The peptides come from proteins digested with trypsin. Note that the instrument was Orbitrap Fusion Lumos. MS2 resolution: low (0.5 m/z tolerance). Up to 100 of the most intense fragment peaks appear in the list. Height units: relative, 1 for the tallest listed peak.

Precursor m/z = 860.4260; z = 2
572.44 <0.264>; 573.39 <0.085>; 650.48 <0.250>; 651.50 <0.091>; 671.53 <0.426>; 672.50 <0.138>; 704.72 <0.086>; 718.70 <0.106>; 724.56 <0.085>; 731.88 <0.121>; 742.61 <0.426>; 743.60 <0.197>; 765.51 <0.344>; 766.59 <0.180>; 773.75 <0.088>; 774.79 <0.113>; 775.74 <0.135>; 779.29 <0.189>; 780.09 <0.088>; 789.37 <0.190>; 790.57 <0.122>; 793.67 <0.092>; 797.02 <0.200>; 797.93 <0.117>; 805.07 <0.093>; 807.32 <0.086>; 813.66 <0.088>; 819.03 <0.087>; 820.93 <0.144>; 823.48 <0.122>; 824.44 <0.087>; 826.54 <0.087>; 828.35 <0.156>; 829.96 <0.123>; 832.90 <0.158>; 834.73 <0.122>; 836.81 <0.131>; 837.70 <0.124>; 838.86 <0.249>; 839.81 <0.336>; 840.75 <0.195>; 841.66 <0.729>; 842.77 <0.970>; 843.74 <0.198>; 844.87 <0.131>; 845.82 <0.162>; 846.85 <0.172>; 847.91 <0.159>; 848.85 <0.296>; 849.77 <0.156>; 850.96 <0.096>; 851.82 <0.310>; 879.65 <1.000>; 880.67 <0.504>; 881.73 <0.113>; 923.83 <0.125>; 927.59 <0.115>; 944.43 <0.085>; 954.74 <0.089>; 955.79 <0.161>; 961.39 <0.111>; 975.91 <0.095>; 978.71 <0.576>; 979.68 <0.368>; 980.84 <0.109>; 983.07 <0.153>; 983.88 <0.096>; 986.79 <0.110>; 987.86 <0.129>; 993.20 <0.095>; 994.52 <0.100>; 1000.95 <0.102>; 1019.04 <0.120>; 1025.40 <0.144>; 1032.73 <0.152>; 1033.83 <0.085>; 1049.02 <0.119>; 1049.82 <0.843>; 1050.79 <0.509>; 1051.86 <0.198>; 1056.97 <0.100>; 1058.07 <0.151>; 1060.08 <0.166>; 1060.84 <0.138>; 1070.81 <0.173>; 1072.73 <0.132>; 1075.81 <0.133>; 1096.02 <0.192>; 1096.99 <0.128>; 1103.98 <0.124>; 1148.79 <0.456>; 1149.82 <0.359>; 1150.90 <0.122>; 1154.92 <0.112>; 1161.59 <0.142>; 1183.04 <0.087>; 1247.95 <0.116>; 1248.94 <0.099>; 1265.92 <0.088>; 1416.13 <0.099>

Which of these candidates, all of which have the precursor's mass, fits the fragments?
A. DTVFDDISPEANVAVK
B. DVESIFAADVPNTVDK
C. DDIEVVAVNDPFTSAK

Candidate C.

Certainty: near certain
Ion assignments:
572.44	b5
573.39	b5 13C
650.48	y6
651.50	y6 13C
671.53	b6
672.50	b6 13C
724.56	b7-H2O
742.61	b7
743.60	b7 13C
765.51	y7
766.59	y7 13C
841.66	b8
851.82	prec-H2O++
879.65	y8
880.67	y8 13C
978.71	y9
979.68	y9 13C
1032.73	y10-NH3
1033.83	y10-NH3 13C
1049.82	y10
1050.79	y10 13C
1148.79	y11
1149.82	y11 13C
1247.95	y12
1248.94	y12 13C